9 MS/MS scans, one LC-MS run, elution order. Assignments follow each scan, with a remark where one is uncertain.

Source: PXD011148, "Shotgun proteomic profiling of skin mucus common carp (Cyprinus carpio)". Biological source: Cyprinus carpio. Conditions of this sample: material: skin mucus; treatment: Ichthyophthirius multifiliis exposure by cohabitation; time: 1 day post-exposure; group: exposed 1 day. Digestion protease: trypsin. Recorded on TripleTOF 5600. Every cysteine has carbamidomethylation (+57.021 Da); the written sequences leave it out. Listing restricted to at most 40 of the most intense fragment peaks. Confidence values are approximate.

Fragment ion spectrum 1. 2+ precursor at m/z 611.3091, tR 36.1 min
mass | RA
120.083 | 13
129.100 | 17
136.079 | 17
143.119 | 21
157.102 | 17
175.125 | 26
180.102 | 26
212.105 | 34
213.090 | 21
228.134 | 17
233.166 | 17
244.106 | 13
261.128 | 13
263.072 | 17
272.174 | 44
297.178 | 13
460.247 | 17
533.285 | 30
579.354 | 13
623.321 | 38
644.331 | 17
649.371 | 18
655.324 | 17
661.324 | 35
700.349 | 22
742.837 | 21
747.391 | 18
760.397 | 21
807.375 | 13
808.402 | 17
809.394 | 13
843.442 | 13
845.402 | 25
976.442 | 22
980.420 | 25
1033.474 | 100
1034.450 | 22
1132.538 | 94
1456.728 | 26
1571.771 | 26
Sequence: VHERTHTGER (15%); alternatively LTSSSNAVESAR (15%); alternatively none of these (70%)
Peaks accounted for (first sequence): 623.321 b5, 700.349 y6, 760.397 b6

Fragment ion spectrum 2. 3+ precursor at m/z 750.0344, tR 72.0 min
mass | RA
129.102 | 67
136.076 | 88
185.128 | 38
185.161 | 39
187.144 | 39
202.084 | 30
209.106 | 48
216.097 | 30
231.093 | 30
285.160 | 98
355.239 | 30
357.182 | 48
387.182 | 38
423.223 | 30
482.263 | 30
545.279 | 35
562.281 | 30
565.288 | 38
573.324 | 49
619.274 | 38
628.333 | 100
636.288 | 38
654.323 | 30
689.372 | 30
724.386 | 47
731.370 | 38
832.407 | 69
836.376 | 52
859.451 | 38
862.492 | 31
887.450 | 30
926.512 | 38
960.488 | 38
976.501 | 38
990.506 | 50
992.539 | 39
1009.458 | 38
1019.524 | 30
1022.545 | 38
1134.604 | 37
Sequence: unidentified

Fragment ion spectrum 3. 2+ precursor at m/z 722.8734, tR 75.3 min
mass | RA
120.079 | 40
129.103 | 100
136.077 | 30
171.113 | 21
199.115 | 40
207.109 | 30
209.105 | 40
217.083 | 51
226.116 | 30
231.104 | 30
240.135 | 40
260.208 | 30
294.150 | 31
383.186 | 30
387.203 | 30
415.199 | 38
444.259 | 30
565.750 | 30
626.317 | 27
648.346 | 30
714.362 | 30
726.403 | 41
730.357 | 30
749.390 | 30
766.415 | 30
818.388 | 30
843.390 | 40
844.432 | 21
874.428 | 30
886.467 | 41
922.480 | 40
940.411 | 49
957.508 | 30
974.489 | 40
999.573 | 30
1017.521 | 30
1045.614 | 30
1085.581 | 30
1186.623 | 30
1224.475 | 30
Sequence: unassigned

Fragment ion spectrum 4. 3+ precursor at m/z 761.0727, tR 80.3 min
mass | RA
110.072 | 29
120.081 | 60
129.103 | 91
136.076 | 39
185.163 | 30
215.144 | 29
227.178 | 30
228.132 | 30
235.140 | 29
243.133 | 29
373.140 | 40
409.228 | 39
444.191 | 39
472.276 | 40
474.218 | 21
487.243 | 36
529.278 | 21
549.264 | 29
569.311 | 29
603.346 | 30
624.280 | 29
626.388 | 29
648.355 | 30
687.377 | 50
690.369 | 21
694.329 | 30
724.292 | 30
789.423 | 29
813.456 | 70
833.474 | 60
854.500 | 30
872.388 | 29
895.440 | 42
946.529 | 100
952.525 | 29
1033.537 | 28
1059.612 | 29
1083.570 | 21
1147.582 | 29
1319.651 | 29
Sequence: unknown

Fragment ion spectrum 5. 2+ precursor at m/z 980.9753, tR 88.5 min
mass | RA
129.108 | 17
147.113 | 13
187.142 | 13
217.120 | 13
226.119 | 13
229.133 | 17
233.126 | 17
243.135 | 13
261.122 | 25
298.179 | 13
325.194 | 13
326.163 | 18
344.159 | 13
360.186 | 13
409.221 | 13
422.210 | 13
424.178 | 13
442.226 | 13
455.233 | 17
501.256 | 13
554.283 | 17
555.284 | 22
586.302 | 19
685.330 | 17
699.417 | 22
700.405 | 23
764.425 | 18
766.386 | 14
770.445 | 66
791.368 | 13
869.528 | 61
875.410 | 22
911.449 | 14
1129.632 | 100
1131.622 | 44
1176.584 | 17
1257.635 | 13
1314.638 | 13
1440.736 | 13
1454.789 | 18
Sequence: unknown

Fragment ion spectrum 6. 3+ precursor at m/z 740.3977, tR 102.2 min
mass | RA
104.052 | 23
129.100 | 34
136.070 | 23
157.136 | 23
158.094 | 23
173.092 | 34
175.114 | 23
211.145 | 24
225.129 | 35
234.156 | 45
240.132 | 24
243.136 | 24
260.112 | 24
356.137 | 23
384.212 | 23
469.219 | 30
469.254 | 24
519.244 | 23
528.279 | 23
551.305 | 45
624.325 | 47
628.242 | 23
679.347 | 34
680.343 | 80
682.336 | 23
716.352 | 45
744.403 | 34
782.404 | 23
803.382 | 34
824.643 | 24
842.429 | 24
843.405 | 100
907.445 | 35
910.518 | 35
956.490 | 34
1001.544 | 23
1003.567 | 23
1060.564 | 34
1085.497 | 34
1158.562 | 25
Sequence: unknown

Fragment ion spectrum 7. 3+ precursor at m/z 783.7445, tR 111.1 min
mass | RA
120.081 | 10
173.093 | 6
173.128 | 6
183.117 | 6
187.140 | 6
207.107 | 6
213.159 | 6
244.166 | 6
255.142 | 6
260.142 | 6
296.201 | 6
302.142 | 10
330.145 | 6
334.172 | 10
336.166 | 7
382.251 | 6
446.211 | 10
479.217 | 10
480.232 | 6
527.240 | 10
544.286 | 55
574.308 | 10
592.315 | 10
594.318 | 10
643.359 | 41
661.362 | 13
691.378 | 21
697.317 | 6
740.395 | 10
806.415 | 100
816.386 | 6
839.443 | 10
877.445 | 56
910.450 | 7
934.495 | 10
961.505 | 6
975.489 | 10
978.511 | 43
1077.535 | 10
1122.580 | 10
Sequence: HILYECPKALREVELHWR (60%); alternatively none of these (40%)
Peaks accounted for: 594.318 y4-NH3, 691.378 b11++, 740.395 y5, 816.386 b6, 839.443 y6

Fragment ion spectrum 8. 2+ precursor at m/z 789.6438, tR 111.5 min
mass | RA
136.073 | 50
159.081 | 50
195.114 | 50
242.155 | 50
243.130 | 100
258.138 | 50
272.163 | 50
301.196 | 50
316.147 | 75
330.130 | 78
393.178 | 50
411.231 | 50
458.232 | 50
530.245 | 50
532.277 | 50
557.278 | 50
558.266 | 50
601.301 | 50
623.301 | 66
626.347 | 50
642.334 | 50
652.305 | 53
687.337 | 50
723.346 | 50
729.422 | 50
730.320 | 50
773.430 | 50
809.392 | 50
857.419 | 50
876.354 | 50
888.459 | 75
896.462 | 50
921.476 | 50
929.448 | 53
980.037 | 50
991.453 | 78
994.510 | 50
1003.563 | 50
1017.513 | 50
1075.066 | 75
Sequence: no peptide assigned

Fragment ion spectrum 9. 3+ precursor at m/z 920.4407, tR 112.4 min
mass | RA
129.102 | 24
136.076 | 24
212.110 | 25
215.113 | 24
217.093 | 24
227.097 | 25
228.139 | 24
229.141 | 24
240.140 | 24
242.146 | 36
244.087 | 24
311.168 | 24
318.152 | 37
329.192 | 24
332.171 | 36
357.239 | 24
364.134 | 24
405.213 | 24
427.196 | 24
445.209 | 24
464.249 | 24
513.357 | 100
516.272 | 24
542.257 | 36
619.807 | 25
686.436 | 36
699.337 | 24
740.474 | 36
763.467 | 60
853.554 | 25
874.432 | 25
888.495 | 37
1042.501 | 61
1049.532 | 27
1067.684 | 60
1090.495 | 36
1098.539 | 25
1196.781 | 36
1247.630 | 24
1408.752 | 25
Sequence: no reliable match